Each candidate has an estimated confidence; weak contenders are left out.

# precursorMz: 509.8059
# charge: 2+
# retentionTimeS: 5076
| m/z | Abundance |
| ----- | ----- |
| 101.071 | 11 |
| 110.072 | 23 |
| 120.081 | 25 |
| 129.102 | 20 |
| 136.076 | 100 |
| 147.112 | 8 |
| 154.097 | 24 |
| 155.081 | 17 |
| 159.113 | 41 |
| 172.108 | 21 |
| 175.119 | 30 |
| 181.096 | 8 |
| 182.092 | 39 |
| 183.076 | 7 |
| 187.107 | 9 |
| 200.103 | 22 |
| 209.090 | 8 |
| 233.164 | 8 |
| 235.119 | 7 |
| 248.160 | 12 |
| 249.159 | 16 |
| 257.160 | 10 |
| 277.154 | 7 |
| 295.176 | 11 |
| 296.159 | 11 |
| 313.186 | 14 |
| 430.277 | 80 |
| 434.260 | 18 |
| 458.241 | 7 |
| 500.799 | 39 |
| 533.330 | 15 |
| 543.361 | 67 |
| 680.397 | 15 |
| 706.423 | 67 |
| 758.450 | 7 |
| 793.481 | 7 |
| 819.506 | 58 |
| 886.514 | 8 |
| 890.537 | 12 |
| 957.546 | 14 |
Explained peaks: a1 = 101.071; imm(Y) = 136.076; a2 = 172.108; y1 = 175.119; b2-18 = 182.092; b2-17 = 183.076; b2 = 200.103; internal LY-28 = 249.159; y2-17 = 257.160; internal LY = 277.154; b3-18 = 295.176; b3-17 = 296.159; b3 = 313.186; y4 = 430.277; b4-18 = 458.241; p-18^2 = 500.799; y5 = 543.361; y6 = 706.423; y7 = 819.506; y8 = 890.537
Sequence: QALYIGVVR
Confidence: secure, 99%
Not ruled out: none close
PTMs: none; Monoisotopic mass: 1017.5971 Da; Error: +0.1 ppm; Explained intensity: 68%; Residues whose order the peaks leave open: G6-V8

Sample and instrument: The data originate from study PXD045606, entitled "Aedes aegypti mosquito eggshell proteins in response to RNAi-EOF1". organism=Aedes aegypti aegypti. Recorded for this sample: material: eggshell from mature ovarian follicles; extract: 6 M guanidine hydrochloride extraction, gel band; time: 4 days after blood meal. The protease used was trypsin. The measurements were made on Q Exactive Plus.